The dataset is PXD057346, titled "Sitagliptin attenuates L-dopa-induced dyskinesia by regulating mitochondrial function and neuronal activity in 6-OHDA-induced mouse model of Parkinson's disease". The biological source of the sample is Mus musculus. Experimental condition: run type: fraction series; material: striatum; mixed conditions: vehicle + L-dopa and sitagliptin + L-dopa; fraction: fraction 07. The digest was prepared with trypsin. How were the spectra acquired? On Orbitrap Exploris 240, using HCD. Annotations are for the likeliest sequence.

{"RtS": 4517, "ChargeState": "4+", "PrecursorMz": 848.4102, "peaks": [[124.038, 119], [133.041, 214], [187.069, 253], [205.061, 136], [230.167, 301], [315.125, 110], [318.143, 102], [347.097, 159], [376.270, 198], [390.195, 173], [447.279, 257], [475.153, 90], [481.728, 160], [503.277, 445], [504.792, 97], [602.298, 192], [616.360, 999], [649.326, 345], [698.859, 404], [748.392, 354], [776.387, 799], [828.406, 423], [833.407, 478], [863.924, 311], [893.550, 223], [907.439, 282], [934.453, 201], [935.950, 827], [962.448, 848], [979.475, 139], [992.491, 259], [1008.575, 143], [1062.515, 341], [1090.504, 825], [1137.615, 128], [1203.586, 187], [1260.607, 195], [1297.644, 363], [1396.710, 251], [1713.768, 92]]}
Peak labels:
376.270  y1
893.550  y3
447.279  y3²⁺
1008.575  y4
504.792  y4²⁺
1137.615  y5
1297.644  y6
649.326  y6²⁺
1396.710  y7
698.859  y7²⁺
748.392  y8²⁺
828.406  y9²⁺
863.924  y10²⁺
907.439  y11²⁺
935.950  y12²⁺
992.491  y13²⁺
390.195  b1
503.277  b2
616.360  b3
776.387  b4
833.407  b5
962.448  b6
1090.504  b7
1203.586  b8
1260.607  b9
934.453  a6
1062.515  a7
187.069  internal GE
205.061  internal GM[+15.9949]
315.125  internal GEQ
318.143  internal LGM[+15.9949]
347.097  internal C[+57.0215]GE
475.153  internal C[+57.0215]GEQ
133.041  imm(C(cam))
230.167  cleaved tag
Top candidate: [+229.1629]-C[+57.0215]ILC[+57.0215]GEQLGM[+15.9949]LGSAC[+57.0215]VVC[+57.0215]EDC[+57.0215]K[+229.1629]K[+229.1629]
Assignment confidence: 0.99
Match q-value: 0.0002
From protein: Rabphilin-3A (Rph3a, P47708)
Protein positions: 94-116
Organism: Mus musculus
Neutral mass: 3389.612 Da
Order not shown by the fragments: C21-K22